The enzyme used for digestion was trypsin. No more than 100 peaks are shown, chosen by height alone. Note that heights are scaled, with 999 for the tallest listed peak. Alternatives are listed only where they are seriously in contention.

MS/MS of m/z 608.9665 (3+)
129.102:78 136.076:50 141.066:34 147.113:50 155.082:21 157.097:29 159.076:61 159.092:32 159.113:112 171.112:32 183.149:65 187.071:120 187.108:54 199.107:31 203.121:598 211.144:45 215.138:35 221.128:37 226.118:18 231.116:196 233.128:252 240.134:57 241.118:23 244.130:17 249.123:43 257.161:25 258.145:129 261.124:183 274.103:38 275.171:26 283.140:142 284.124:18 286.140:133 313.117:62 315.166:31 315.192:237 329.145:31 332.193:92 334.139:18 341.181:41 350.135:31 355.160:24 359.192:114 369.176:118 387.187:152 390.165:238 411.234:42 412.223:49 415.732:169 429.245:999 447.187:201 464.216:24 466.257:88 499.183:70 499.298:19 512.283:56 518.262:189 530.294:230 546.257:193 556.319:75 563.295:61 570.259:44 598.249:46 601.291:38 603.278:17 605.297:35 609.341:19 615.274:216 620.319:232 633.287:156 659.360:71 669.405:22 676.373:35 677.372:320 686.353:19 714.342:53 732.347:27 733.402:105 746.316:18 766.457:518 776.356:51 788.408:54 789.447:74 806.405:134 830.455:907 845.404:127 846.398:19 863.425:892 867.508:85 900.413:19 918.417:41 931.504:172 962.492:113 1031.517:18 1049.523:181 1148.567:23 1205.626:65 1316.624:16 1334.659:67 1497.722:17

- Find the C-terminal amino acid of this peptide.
  Lysine, written K.

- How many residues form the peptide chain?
  A total of 17 residues.

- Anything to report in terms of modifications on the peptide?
  No, nothing to report.

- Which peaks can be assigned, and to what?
  y1 +K (147.113); y2 +Q (275.171); y3 +G (332.193); y4 +P (429.245); y5 +T (530.294); y7 +EF (806.405); y8 +G (863.425); y9 +V (962.492); y10 +S (1049.523); y12 +GV (1205.626); y13 +E (1334.659); y14 +Y (1497.722); b2 +MV (231.116); y1-H2O (129.102); y2-H2O (257.161); y2-NH3 (258.145); y3-NH3 (315.166); y4-H2O (411.234); y4-NH3 (412.223); y5-H2O (512.283); y10-H2O (1031.517); a2 (203.121); internal PG (155.082); internal GV (157.097); internal EG-CO (159.076); internal VS-CO (159.113); internal TP-CO (171.112); internal EG (187.071); internal VS (187.108); internal TP (199.107); internal FT-CO (221.128); internal GVS-H2O (226.118); internal PY-CO (233.128); internal GVS (244.130); internal FT (249.123); internal PY (261.124); internal PGQ (283.140); internal EGV (286.140); internal GEF (334.139); internal YEG (350.135); internal PYE (390.165); internal PYEG (447.187); internal PYEGV (546.257); internal PYEGVS (633.287); Imm-Y (136.076)

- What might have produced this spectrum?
    MVPYEGVSVGEFTPGQK (prob. 0.99)

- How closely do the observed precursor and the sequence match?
  Theoretical m/z = 608.9661, thus error = +0.7 ppm.